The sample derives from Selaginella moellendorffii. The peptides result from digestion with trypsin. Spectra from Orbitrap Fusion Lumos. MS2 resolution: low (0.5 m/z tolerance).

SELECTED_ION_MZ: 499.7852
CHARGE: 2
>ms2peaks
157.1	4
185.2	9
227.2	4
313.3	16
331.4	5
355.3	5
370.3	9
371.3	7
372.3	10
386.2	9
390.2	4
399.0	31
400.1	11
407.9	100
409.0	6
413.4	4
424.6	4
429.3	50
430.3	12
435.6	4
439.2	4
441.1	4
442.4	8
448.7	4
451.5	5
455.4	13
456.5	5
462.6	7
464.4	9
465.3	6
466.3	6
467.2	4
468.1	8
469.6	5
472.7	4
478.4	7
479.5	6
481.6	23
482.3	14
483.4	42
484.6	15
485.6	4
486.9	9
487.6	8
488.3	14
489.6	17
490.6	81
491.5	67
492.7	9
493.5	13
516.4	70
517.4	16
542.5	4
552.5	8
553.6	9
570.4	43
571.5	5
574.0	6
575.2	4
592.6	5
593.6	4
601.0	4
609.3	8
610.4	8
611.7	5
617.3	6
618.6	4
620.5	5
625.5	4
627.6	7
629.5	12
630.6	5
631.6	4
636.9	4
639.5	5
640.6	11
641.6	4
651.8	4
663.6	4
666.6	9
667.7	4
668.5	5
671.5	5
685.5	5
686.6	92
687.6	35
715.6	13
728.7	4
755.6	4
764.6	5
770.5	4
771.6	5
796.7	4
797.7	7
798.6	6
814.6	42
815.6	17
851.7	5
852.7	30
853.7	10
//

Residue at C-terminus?
Lysine (K).

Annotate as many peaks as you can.
185.2 b2
313.3 b3
355.3 y3-NH3
370.3 b4
372.3 y3
407.9 y8(2+)
429.3 y4
430.3 y4 isotope
464.4 y9(2+)
483.4 b5
484.6 b5 isotope
490.6 precursor-H2O(2+)
516.4 y5
517.4 y5 isotope
552.5 b6-H2O
570.4 b6
571.5 b6 isotope
627.6 b7
629.5 y6
630.6 y6 isotope
668.5 y7-H2O
686.6 y7
687.6 y7 isotope
796.7 y8-H2O
814.6 y8
815.6 y8 isotope
852.7 b9
853.7 b9 isotope

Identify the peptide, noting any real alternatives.
1. ALQGISGPQK: 0.99